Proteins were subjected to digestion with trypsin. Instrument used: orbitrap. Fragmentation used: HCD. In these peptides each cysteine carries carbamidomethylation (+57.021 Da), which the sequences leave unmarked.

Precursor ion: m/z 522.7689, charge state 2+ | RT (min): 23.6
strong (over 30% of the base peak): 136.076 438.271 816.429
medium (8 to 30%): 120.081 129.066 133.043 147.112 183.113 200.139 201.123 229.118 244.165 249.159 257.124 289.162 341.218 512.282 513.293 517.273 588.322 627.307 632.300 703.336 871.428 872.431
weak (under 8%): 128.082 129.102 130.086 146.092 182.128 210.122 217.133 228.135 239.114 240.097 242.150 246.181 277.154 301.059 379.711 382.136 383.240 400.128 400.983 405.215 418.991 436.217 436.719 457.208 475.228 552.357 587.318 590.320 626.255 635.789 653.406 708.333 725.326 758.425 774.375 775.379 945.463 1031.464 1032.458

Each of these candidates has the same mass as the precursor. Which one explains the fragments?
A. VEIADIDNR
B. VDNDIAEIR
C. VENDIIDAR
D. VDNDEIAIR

A, namely VEIADIDNR. The counts of b and y ions that match are 6 for A, 1 for B, 3 for C and 1 for D.

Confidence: 99%
Assigned peaks: {"a2": 201.123, "b2": 229.118, "y2": 289.162, "y4": 517.273, "y5": 632.300, "y6": 703.336, "y8": 945.463}